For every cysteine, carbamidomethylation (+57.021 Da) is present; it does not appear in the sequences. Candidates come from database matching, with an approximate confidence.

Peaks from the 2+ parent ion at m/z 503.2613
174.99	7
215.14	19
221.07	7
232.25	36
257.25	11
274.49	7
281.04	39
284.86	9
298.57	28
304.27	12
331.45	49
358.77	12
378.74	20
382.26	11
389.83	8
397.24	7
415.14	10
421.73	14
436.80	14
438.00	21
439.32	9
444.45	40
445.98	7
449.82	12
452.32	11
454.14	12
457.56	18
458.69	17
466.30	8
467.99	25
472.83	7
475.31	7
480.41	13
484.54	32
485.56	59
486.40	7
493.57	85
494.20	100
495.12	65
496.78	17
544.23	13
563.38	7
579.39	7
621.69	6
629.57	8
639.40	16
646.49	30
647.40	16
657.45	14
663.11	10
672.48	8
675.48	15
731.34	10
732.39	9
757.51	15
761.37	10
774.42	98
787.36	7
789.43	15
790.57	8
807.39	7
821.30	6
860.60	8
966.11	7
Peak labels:
  274.49 y2 +VR
  331.45 y3 +G
  444.45 y4 +L
  646.49 y6 +TT
  774.42 y7 +Q
  467.99 y8^2 +C
  232.25 b2 +AC
  675.48 b6
  629.57 y6-NH3
  757.51 y7-NH3
  657.45 b6-H2O
  494.20 parent-H2O^2
  647.40 y6 M+1
Peptide: ACQTTLGVR (99%)
Modified residues: only the fixed ones
Formula: C40H72N14O14S
Calculated mass: 1004.5073 Da
Matched intensity: 36%
Protein's organism: Serendipita vermifera
Precursor neutral mass: 1004.508 Da
Residues the ladder does not order: V8-R9

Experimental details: Derived from Serendipita vermifera MAFF 305830. Cleavage enzyme: trypsin. Expect fragment mass errors of up to 0.5 m/z.